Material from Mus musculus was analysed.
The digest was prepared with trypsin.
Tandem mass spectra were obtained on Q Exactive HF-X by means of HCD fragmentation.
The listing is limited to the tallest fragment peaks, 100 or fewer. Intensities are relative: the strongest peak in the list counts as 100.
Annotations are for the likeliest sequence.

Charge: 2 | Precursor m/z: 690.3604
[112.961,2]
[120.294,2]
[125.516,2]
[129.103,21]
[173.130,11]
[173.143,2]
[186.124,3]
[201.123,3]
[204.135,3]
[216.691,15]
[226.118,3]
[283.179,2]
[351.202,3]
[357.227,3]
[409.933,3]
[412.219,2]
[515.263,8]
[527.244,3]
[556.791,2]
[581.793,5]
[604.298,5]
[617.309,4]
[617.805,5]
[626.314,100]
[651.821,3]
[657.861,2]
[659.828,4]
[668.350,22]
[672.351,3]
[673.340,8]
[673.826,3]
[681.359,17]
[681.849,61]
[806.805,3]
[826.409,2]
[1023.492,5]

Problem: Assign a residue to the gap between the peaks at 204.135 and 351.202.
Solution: The spacing comes out at 147.067. That corresponds to phenylalanine (F), residue mass 147.068.

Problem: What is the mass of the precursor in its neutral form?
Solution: It comes to 1378.706 Da, via (m/z − 1.00728) × 2.

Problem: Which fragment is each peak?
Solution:
129.10	y1-H2O
173.13	a2
186.12	y2-H2O
201.12	b2
204.14	y2
351.20	y3
357.23	b3
515.26	b9 2+
581.79	y10-NH3 2+
617.31	b11 2+
617.81	b11 2+ isotope
681.36	y6
681.85	precursor-NH3 2+
1023.49	y9

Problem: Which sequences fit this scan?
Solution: TVRNNNSSRFGK, 99%